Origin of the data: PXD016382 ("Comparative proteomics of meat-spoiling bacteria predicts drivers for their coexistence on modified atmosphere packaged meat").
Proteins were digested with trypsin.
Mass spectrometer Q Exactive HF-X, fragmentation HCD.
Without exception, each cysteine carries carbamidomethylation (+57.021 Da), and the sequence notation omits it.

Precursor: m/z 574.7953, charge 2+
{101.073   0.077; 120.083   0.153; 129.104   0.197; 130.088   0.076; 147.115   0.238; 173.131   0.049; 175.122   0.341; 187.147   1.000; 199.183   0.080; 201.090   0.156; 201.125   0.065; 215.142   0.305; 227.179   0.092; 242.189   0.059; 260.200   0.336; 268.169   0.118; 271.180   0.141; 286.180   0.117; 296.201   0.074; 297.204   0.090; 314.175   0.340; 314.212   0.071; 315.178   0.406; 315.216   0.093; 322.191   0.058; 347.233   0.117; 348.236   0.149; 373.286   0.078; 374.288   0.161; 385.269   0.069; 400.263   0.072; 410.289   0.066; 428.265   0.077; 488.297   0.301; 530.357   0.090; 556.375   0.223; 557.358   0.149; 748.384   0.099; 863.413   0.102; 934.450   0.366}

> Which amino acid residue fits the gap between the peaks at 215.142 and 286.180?
The interval measures 71.038 and matches alanine (A), residue mass 71.037.

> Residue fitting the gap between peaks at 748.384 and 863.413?
The step is 115.029; aspartate (D) has residue mass 115.027 and matches it.

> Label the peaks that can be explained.
147.12: y1 | 260.20: y2 | 488.30: y4 | 748.38: y6 | 863.41: y7 | 934.45: y8 | 215.14: b2 | 286.18: b3 | 129.10: y1-H2O | 130.09: y1-NH3 | 242.19: y2-H2O | 268.17: b3-H2O | 187.15: a2

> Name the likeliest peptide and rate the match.
TLADMEPMLK (high, 99%)

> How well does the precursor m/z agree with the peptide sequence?
Against the calculated m/z of 574.7881, the error is +12.5 ppm.